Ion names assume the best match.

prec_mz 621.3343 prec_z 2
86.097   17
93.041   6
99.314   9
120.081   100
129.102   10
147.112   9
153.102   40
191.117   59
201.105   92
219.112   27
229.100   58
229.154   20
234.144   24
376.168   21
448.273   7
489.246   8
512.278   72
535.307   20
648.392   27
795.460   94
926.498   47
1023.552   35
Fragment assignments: y1 +K at 147.112, y2 +S at 234.144, y4 +TI at 448.273, y5 +S at 535.307, y6 +L at 648.392, y7 +F at 795.460, y8 +M at 926.498, y9 +P at 1023.552, y9²⁺ at 512.278, b2 +FA at 219.112, y1-H2O at 129.102, a2 at 191.117, int. PM-CO at 201.105, int. PM at 229.100, int. PMF at 376.168, imm(L/I) at 86.097, imm(F) at 120.081
Proposed sequence: FAPMFLSTISK (99%)
Chemical formula: C59H92N12O15S
Monoisotopic mass: 1240.6526 Da
Precursor mass error: +1.2 ppm
Bond coverage: 8 of 10
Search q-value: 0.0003
Precursor neutral mass: 1240.654 Da
Order not fixed by the main ion series: F1-A2, T8-I9

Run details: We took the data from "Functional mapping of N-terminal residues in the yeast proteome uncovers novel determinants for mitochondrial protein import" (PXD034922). The biological material was derived from Saccharomyces cerevisiae. The sample: strain: BY4741; material: cells; genotype: MAK3-protein A tagged; treatment: bait Mak3p (NatC); extract: IgG affinity purification of translating ribosomes (sel-TRAP). Protease for the digest: trypsin. Tandem mass spectra were obtained on Q Exactive by means of HCD fragmentation.